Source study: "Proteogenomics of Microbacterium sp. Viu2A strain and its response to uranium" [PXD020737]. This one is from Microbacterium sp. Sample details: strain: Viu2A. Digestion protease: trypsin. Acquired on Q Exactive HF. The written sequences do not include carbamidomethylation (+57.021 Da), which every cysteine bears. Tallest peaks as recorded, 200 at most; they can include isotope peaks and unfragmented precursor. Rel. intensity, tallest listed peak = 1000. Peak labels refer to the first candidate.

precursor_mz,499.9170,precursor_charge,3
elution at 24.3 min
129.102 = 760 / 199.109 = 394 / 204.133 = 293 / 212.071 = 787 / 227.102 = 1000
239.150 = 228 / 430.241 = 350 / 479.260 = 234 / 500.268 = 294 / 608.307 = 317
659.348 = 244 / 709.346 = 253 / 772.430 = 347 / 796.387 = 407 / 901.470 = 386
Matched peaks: 204.133 [y2 +GK], 479.260 [y4 +FQ], 608.307 [y5 +E], 709.346 [y6 +T], 796.387 [y7 +S], 129.102 [y1-H2O], 239.150 [b2-H2O]
Proposed peptide: QKLNAM[Oxidation]STEFQGK (90%)
Theoretical neutral mass: 1496.7293 Da
Mass error: -0.1 ppm
Explained intensity: 40%
Backbone bonds with an ion: 5 of 12
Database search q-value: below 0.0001